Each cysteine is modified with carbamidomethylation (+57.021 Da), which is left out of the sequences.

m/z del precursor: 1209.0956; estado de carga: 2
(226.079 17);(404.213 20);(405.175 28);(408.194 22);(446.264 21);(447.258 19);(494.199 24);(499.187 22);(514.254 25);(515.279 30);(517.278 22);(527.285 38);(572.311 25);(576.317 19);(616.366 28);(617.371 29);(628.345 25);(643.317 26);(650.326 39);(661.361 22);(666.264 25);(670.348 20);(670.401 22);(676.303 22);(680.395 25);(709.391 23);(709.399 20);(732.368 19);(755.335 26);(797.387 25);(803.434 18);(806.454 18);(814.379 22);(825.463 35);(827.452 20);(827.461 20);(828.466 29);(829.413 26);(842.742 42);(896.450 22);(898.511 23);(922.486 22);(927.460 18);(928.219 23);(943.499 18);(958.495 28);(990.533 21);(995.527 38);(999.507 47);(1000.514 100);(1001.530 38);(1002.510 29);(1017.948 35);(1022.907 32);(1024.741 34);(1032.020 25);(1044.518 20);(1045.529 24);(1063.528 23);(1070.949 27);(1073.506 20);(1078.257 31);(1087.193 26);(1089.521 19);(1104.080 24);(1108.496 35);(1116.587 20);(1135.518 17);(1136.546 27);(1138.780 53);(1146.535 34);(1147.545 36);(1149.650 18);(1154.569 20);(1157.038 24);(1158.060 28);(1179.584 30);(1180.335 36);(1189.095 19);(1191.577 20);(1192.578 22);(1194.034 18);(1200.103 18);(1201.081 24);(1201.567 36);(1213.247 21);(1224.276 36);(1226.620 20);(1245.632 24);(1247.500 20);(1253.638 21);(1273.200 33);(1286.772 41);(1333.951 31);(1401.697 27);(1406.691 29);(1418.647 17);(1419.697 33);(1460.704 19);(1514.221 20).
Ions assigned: y4 at 446.26, b5 at 514.25, y6 at 616.37, b8 at 827.45, b9 at 958.50, y10 at 999.51, y20++ at 1044.52, a10 at 1045.53, b10 at 1073.51, y11 at 1146.54, y11 isotope at 1147.55, b11-H2O at 1154.57, prec-H2O++ at 1200.10, y12 at 1245.63, b12-H2O at 1253.64
Peptide call: ELSPSLVTMDVVM(ox)PGDNGIEAVK - 90%
Elemental formula: C103H173N25O37S2 | Calculated mass: 2416.1866 Da | Intensity explained: 15% | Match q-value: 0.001 | Protein match: Chemotaxis protein CheY (NEF87_000982, A0ABY6HP83) | Position in protein: 50-72 | Observed mass: 2416.177 Da | Order not fixed by the main ion series: E1-S3, P4-S5, L6-T8, P14-N17, G18-I19, E20-K23

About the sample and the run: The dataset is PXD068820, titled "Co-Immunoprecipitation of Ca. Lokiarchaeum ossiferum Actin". The origin of the sample is Candidatus Lokiarchaeum ossiferum. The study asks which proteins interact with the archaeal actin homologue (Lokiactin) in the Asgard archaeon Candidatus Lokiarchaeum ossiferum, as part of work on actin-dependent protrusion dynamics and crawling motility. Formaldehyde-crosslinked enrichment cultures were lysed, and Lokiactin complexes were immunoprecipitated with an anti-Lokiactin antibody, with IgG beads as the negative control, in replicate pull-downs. Conditions of this sample: material: formaldehyde-crosslinked cell lysate; treatment: IgG beads (control); extract: immunoprecipitation, on-bead digest. Digestion was done with trypsin. For these measurements the instrument was timsTOF HT.